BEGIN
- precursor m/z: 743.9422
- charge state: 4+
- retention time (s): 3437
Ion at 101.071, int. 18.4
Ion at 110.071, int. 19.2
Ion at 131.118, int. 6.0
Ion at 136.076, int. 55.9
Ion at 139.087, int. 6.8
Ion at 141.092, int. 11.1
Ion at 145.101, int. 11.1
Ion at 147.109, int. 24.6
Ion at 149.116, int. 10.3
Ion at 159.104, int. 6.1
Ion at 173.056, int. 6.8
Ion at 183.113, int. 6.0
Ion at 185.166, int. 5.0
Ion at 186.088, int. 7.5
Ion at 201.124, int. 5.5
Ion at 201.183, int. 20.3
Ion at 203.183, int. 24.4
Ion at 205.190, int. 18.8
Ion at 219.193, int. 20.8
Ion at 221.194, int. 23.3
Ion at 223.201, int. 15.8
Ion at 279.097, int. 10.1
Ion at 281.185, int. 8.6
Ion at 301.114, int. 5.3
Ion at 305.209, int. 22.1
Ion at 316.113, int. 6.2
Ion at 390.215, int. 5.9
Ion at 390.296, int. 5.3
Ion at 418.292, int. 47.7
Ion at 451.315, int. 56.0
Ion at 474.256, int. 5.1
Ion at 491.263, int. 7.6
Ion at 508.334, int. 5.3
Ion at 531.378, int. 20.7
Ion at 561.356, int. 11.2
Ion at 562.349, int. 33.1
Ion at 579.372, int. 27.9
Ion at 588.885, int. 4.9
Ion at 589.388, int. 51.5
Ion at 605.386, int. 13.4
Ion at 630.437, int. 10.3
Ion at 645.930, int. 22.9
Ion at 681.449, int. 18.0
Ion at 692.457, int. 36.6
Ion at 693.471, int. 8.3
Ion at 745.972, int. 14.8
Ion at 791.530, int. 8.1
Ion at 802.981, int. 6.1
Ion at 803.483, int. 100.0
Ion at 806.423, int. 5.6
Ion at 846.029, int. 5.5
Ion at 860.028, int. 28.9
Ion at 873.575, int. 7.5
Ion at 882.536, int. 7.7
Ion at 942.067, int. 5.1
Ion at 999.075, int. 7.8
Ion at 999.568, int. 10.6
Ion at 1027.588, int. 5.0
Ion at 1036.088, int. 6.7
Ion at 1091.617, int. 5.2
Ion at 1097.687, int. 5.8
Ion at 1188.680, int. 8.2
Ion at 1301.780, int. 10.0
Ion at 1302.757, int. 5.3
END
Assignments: 451.315 -> y1 +K[+304.2054], 579.372 -> y2 +Q, 692.457 -> y3 +L, 791.530 -> y4 +V, 1091.617 -> y7 +DGQ, 806.423 -> y11^2, 418.292 -> b1 +[+304.2054]-I, 531.378 -> b2 +I, 630.437 -> b3 +V, 589.388 -> b5^2 +K[+304.2054]D, 645.930 -> b6^2 +L, 681.449 -> b7^2 +A, 745.972 -> b8^2 +E, 803.483 -> b9^2 +D, 860.028 -> b10^2 +L, 999.075 -> b12^2 +YD, 1027.588 -> b13^2 +G, 562.349 -> y2-17, 1188.680 -> b16-18^2, 390.296 -> a1, 173.056 -> internal DG, 186.088 -> internal GQ, 279.097 -> internal YD, 301.114 -> internal DGQ, 316.113 -> internal AED, 101.071 -> immonium Q, 136.076 -> immonium Y, 305.209 -> cleaved tag
Best match: [+304.2054]-IIVK[+304.2054]DLAEDLYDGQVLQK[+304.2054]
Estimated probability: 99%
Modified residues: an iTRAQ 8-plex tag on the N-terminus, an iTRAQ 8-plex tag on K4 and an iTRAQ 8-plex tag on K18
Elemental formula: C114[13C]21H226N31[15N]3O39
Error: +1.2 ppm
Matched intensity: 63%
Bond coverage: 16 of 17
Protein match: Parvin alpha (PARVA, A0A8C2RYK6)
Position in protein: 154-171
Observed mass: 2971.740 Da
Residues the ladder does not order: K4-D5

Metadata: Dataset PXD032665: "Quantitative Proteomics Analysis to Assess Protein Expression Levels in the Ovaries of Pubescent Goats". The material is from Capra hircus. Sample details: strain: Anhui white goat; material: ovary; itraq mix: prepubertal and pubertal ovaries. For digestion, trypsin was used. The instrument used was Q Exactive HF.